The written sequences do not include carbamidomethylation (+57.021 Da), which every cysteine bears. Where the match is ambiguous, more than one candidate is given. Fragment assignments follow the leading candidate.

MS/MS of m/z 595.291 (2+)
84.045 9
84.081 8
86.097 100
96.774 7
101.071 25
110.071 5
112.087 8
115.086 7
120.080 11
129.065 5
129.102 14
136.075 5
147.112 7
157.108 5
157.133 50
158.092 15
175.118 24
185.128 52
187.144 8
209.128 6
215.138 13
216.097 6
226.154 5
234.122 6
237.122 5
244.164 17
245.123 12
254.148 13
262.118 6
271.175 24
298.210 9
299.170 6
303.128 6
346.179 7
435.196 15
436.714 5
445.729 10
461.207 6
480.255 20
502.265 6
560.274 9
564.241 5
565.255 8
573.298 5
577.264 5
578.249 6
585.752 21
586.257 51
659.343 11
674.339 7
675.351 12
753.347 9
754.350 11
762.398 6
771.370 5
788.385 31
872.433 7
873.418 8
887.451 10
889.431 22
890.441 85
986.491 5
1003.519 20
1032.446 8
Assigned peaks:
  175.118 y1 +R
  346.179 y3 +GN
  461.207 y4 +D
  560.274 y5 +V
  659.343 y6 +V
  788.385 y7 +E
  887.451 y8 +V
  303.128 b3 +SSQ
  157.108 y1-H2O
  158.092 y1-NH3
  84.045 imm E-H2O
  101.071 imm Q
  112.087 imm R-NH3
Candidate peptides:
  SSQVEVVDGNR (prob. 0.90)
PTMs: none; Theoretical neutral mass: 1188.5735 Da; Matched intensity: 18%; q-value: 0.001; Measured neutral mass: 1188.567 Da; Order not fixed by the main ion series: S1-Q3, G9-N10

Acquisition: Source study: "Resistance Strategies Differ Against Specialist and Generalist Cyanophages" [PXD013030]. Experimental condition: organism: Synechococcus; treatment: cyanophage infection. Peptides were produced with trypsin as the protease. Fragmentation was carried out by HCD, with Q Exactive as the instrument.